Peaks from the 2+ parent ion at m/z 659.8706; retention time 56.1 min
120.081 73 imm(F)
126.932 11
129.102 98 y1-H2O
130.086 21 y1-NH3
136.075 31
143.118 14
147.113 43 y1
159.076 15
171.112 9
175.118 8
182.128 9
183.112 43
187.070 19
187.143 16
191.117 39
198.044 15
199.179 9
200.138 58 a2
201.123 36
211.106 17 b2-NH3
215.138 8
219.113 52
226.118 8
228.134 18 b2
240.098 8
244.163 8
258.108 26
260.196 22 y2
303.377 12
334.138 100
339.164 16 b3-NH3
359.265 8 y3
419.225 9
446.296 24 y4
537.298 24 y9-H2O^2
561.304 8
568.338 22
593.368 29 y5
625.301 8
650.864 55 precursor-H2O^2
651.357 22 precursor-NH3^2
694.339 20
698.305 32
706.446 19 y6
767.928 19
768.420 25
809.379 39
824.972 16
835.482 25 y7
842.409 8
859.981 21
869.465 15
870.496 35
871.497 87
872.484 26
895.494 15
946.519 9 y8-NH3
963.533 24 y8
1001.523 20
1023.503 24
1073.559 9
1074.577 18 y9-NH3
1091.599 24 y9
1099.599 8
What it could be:
#1 QVQQELFSVLK 99%
Formula: C60H99N15O18
Calculated monoisotopic mass: 1317.7293 Da
Error: -2.0 ppm
Cleavages seen: 9 of 10
From protein: F-actin-capping protein subunit beta (CAPZB, A0A2B4RPB8)
Organism: Stylophora pistillata
Precursor neutral mass: 1317.727 Da
Order taken from the database: Q1-V2

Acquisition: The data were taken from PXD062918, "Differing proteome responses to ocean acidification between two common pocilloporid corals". The sample comes from Stylophora pistillata. The study asks how two pocilloporid corals, Stylophora pistillata and Pocillopora damicornis, adjust their proteomes to ocean acidification. Colonies were kept for about two months in seawater at control (~480 ppm), moderate (~940 ppm) or high (~2800 ppm) pCO2, and whole-body tissue was analysed by label-free quantitative proteomics with three or more replicates per species and treatment. Recorded for this sample: material: whole body tissue; treatment: seawater pCO2 ~940 ppm; time: 62 days; medium: seawater at 28 C; method: Q Exactive HF, label-free. Digestion of the proteins employed trypsin. These are HCD spectra.